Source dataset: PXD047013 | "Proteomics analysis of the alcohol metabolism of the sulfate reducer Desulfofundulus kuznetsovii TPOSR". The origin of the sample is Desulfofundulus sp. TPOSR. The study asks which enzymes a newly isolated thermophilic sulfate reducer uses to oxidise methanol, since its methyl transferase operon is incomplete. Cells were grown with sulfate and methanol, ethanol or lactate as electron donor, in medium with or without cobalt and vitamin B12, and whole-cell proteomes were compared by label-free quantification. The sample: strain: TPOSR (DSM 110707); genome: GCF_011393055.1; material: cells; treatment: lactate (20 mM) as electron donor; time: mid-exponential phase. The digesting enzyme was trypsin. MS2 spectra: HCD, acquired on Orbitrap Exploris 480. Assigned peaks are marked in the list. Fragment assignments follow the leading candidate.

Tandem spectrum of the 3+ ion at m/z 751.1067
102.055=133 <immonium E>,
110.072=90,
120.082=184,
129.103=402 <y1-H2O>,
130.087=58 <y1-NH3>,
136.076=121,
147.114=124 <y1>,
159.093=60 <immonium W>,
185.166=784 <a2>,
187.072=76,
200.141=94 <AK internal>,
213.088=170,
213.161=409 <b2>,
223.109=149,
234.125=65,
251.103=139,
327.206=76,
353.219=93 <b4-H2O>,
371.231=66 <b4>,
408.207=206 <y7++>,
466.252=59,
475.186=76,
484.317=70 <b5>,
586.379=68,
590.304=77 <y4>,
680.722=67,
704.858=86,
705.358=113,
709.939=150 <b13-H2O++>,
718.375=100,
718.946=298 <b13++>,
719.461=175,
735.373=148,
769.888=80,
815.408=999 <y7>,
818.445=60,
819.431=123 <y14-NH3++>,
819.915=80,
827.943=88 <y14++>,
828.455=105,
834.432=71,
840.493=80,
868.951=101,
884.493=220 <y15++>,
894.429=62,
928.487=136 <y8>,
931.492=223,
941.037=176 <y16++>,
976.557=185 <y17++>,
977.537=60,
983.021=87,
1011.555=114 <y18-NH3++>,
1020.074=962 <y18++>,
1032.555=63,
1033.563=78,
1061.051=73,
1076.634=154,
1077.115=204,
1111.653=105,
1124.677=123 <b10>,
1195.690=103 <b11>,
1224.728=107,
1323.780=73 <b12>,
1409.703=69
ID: VLSALIERLEAKLPGAWQEK, probability 0.90
Modifications: none
Molecular formula: C103H171N27O29
Theoretical neutral mass: 2250.2736 Da
Mass error: +10.9 ppm
Share of listed intensity explained: 62%
Bonds covered: 11 of 19
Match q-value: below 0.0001
Observed mass: 2250.298 Da
Order taken from the database: V1-L2, E7-E10, P14-A16, W17-E19